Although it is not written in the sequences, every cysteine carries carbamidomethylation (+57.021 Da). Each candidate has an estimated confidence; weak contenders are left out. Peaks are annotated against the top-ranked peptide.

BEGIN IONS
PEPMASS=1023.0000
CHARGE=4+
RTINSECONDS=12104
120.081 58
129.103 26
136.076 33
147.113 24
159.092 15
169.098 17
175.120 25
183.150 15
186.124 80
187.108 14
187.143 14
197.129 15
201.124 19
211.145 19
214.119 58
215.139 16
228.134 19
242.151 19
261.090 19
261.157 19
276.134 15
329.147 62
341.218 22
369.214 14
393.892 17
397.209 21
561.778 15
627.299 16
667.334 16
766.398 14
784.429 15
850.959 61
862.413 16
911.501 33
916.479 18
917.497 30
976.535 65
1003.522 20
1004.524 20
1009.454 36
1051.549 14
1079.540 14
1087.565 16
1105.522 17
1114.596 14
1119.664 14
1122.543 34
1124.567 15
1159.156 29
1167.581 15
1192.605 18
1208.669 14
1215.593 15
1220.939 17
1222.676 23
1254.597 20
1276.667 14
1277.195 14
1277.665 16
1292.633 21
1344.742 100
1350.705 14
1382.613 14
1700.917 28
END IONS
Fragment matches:
- y1, 147.113
- y3, 261.157
- y8, 784.429
- y11, 1114.596
- y17, 1700.917
- y17 2+, 850.959
- y18 2+, 916.479
- y21 2+, 1087.565
- y24 2+, 1276.667
- y33 3+, 1220.939
- b2, 214.119
- b3, 329.147
- y1-H2O, 129.103
- y2-NH3, 187.108
- a2, 186.124
- int GIA, 242.151
- imm F, 120.081
Peptide: NVDVSENEMEEIFHQILQTMPGIATFSSRPQAVQGGK picked at isotope +1, favoured; NVDVSEN(deam)EMEEIFHQILQTMPGIATFSSRPQAVQGGK, outside chance
Organism: Homo sapiens
Neutral mass: 4087.971 Da (M+1 peak)

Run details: The sample was taken from Homo sapiens. Experimental condition: run type: fraction series; strain: HEK293; material: cells; dose: 250 µg peptide; fraction: 03. Digest: trypsin. Dissociation method: HCD.